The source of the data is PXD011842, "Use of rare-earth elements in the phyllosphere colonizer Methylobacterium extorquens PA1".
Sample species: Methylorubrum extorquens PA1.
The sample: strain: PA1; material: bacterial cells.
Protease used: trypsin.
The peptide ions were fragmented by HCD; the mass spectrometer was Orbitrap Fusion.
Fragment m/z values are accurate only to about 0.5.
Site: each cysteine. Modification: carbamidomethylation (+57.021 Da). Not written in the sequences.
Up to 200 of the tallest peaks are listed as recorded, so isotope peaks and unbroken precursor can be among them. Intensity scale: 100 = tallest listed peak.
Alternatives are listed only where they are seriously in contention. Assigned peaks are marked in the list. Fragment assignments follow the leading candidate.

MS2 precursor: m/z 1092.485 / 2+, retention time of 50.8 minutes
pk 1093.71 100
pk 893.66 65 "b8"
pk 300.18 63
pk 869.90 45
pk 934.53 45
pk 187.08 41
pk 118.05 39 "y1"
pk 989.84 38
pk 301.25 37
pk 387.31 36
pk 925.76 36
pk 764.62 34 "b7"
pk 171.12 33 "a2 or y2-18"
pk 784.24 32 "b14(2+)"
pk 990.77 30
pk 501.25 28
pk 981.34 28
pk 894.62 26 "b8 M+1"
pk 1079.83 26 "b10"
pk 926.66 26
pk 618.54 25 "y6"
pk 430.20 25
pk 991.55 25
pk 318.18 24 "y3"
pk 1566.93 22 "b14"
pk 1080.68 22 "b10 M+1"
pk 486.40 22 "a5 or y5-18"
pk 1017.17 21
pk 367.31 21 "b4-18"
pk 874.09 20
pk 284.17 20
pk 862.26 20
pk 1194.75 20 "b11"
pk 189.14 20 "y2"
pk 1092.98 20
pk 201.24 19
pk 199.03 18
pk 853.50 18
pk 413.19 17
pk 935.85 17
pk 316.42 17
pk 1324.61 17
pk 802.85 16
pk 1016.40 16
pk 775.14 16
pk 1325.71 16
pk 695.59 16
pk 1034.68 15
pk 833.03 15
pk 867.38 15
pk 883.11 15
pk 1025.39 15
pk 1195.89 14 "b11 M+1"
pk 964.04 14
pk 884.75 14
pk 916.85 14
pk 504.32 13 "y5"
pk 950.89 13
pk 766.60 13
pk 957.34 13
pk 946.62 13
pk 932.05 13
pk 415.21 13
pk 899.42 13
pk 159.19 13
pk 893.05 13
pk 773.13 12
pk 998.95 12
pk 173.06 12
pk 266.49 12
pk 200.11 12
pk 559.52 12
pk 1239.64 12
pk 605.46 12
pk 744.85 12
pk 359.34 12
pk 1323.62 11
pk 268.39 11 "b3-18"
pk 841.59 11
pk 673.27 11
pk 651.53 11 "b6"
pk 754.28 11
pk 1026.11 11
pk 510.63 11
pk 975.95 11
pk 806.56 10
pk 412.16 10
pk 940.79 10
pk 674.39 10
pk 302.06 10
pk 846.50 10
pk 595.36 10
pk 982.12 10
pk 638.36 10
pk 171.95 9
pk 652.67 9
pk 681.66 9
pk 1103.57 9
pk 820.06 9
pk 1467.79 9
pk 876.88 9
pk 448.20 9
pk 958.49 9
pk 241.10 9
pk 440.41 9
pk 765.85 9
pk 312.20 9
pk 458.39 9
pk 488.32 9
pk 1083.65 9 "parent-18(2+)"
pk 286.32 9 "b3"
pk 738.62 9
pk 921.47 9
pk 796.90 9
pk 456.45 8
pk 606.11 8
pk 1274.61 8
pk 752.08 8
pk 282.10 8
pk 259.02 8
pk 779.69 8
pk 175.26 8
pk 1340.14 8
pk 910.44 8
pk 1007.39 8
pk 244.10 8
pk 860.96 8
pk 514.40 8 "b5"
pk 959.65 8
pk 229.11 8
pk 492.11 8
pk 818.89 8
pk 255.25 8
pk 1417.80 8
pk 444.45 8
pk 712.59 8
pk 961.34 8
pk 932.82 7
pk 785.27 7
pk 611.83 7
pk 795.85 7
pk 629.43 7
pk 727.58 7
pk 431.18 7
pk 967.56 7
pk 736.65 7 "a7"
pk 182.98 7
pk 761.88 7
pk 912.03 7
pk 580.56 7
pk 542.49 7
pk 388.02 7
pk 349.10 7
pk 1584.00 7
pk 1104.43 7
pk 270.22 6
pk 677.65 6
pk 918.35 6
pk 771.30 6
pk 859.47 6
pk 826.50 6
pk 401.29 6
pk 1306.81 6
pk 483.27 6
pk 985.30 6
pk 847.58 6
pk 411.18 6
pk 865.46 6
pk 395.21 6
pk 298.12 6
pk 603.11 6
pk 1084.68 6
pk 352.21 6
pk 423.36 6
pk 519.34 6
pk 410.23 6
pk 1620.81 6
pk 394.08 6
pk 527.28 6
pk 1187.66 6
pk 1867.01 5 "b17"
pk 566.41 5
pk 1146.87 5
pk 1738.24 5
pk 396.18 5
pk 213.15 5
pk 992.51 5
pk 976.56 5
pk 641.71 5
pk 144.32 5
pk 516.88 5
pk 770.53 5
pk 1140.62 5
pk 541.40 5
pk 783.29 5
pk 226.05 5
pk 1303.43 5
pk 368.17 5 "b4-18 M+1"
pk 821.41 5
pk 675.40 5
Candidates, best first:
- VVSVEHIEGEDENENGEEAV (confidence 99%)
PTMs: none
Molecular formula: C89H138N24O40
Calculated monoisotopic mass: 2182.9502 Da
Explained intensity: 20%
Bond coverage: 12 of 19
Protein: DNA gyrase subunit A (gyrA, A0A1P8QMZ6)
Precursor neutral mass: 2182.955 Da